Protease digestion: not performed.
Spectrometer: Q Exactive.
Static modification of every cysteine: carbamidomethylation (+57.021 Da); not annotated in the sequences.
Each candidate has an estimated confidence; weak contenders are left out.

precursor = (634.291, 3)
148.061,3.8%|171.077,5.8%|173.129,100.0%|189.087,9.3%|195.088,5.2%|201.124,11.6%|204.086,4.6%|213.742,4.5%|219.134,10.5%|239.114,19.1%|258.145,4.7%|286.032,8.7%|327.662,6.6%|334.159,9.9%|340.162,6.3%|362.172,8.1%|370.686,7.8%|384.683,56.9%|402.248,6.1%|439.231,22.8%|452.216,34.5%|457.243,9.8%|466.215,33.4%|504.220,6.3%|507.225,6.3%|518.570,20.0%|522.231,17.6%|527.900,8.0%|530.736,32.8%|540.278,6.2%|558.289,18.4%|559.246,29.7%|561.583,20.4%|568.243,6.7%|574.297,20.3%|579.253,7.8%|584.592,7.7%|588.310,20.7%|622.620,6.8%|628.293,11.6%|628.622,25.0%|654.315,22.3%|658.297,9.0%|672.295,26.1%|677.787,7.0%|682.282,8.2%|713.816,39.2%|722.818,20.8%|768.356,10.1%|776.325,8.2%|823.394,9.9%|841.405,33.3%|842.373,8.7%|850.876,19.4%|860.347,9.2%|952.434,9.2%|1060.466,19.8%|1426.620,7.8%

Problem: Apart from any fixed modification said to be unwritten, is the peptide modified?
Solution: No modification to report.

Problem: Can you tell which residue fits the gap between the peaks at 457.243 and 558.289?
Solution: Observed difference: 101.046. Matching residue: threonine (T). Residue mass: 101.048.

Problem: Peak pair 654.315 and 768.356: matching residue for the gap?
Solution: The peaks are 114.041 apart, matching asparagine (N) with residue mass 114.043.

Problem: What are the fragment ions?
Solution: a2 at 173.129 | b6 2+ at 384.683 | b12-H2O 2+ at 713.816 | b7 2+ at 466.215 | y8 at 841.405 | b8 2+ at 530.736 | b9 2+ at 559.246 | b11 2+ at 672.295 | precursor-NH3 3+ at 628.622 | y4-H2O at 439.231 | b5 at 654.315 | b12 2+ at 722.818 | b8 at 1060.466 | y14 2+ at 850.876 | internal TH at 239.114 | y5 at 558.289 | b2 at 201.124 | precursor-H2O 3+ at 628.293 | y2 at 219.134 | b6 at 768.356 | y8-H2O at 823.394 | y4 at 457.243 | internal TS at 189.087 | y9-H2O at 952.434 | b12-H2O at 1426.620 | internal CRHN at 568.243 | b5 2+ at 327.662 | internal THT at 340.162 | y5-H2O at 540.278 | internal TS-H2O at 171.077

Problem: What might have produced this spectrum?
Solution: TVCRHNYEGPETHTSL
Confidence: 99%

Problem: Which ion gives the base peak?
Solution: The ion observed at m/z 173.129 is a2. It represents the first 2 residues (TV), charge 1+, minus CO.

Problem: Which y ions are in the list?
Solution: y2, y4, y5, y8 and y14.

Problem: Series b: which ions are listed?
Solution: b2, b5, b6, b7, b8, b9, b11 and b12.

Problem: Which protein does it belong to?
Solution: H-2 class II histocompatibility antigen, A beta chain (H2-Ab1, P14483, Mus musculus), residues 104 to 119; it is shared, with other genes numbering 6.